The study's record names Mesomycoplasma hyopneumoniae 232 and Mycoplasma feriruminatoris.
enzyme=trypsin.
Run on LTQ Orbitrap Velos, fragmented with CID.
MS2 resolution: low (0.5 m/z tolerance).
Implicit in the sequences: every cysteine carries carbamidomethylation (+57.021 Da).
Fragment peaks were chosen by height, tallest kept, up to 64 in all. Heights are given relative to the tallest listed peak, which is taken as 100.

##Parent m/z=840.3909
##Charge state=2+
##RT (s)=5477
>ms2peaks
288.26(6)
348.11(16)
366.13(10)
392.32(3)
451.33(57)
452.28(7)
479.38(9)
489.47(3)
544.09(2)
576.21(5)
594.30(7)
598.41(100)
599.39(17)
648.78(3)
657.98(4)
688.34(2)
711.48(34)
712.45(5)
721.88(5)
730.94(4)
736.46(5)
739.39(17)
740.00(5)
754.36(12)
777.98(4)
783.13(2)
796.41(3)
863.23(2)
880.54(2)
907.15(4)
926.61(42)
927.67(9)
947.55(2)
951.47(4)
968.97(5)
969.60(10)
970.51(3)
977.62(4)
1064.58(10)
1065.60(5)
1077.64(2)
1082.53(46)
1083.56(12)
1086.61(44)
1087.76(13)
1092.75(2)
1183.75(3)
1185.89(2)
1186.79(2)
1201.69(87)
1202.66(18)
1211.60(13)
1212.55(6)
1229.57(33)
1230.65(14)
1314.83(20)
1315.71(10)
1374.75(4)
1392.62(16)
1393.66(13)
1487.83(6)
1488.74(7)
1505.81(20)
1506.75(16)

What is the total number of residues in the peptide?
13 residues long.

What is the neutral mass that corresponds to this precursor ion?
1678.767 Da; that is (m/z − 1.00728) times 2.

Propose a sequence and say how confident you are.
DSYLDCSQIFYIR (firm, 99%)

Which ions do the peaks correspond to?
288.26 y2, 348.11 b3-H2O, 366.13 b3, 451.33 y3, 452.28 y3 isotope, 479.38 b4, 544.09 y8++, 576.21 b5-H2O, 594.30 b5, 598.41 y4, 599.39 y4 isotope, 657.98 y10++, 711.48 y5, 712.45 y5 isotope, 736.46 b6-H2O, 739.39 y11++, 754.36 b6, 783.13 y12++, 926.61 y7, 927.67 y7 isotope, 951.47 b8-H2O, 969.60 b8, 970.51 b8 isotope, 1064.58 b9-H2O, 1082.53 b9, 1083.56 b9 isotope, 1086.61 y8, 1087.76 y8 isotope, 1183.75 y9-H2O, 1201.69 y9, 1202.66 y9 isotope, 1211.60 b10-H2O, 1229.57 b10, 1230.65 b10 isotope, 1314.83 y10, 1315.71 y10 isotope, 1374.75 b11-H2O, 1392.62 b11, 1393.66 b11 isotope, 1487.83 b12-H2O, 1488.74 b12-NH3, 1505.81 b12, 1506.75 b12 isotope